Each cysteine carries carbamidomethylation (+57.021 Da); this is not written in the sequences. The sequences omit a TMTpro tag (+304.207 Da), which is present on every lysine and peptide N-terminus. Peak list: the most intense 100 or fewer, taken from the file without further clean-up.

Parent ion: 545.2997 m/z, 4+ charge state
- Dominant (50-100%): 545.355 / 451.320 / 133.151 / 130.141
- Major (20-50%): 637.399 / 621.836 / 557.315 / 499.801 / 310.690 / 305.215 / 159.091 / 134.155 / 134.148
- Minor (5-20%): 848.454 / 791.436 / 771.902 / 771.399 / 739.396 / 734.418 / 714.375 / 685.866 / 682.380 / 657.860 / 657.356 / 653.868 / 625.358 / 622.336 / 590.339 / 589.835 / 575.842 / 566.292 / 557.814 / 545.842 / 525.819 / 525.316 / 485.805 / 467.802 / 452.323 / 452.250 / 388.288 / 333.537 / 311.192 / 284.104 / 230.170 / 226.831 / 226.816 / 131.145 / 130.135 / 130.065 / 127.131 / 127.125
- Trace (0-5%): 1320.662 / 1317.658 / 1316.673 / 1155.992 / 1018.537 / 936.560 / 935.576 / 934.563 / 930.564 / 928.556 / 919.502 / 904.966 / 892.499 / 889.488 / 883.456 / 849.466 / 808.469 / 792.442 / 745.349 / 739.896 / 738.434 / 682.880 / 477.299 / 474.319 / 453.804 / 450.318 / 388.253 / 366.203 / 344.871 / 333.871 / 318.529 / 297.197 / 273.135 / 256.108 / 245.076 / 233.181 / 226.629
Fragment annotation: y1 = 451.320 | y2 = 637.399 | y4 = 808.469 | b1 = 452.250 | b2 = 566.292 | b3^2 = 499.801 | b4^2 = 557.315 | b5^2 = 621.836 | b6^2 = 657.356 | b7^2 = 685.866 | b8^2 = 714.375 | b9^2 = 771.399 | y2-NH3^2 = 310.690 | y3-NH3 = 734.418 | y4-NH3 = 791.436 | y5-NH3 = 848.454 | y6-NH3 = 919.502 | int. DE = 245.076 | W immonium = 159.091 | tag ion = 305.215 | tag reporter = 127.125 | tag reporter = 127.131 | tag reporter = 130.135 | tag reporter = 130.141 | tag reporter = 131.145 | tag reporter = 133.151 | tag reporter = 134.148 | tag reporter = 134.155 | y2-NH3^2+i = 311.192 | y1+i = 452.323 | b4^2+i = 557.814 | b5^2+i = 622.336 | b6^2+i = 657.860 | b9^2+i = 771.902 | y4-NH3+i = 792.442
Match: M(ox)NKDEAGGNWK (99%)
PTMs: oxidation on M1; Chemical formula: C76[13C]21H155N19[15N]6O28S; Bonds covered: 10 of 10; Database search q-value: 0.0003; Neutral mass: 2177.170 Da; Residues the ladder does not order: none

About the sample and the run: The peptides come from proteins digested with trypsin. The mass spectrometer was Orbitrap Fusion Lumos.